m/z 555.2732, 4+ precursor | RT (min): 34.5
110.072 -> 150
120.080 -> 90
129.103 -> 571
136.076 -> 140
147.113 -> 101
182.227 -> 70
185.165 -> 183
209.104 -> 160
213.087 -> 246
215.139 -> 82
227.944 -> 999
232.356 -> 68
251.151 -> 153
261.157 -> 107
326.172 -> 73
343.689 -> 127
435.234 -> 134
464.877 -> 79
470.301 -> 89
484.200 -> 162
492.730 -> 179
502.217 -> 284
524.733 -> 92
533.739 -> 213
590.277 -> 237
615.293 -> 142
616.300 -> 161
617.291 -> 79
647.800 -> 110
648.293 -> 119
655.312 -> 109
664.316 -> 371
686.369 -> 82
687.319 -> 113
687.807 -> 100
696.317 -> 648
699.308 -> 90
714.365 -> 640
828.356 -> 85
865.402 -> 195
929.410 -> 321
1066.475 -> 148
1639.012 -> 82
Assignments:
y1	147.113
y2	261.157
y5	699.308
y6	828.356
y7	929.410
y8	1066.475
y8^2	533.739
y9^2	590.277
y10^2	647.800
y11^2	696.317
b4	470.301
b6	714.365
y1-H2O	129.103
y7-CH4SO	865.402
y8-H2O^2	524.733
y11-CH4SO^2	664.316
y11-H2O^2	687.319
y11-NH3^2	687.807
a2	185.165
int. PD	213.087
int. LH	251.151
int. LPD	326.172
int. KEDE	502.217
imm H	110.072
imm Y	136.076
Suggested sequence: VLKEDELPDLHTEYQM[Oxidation]NK, 99%
Modified residues: oxidation on M16
Calculated monoisotopic mass: 2217.0623 Da
Share of listed intensity explained: 65%
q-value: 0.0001

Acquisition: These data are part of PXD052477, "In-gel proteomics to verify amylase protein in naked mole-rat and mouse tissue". The study's record names Mus musculus and Heterocephalus glaber. Sample conditions: extract: in-gel tryptic digest. Digestion: trypsin. Instrument: Orbitrap Exploris 480 (fragmentation by HCD).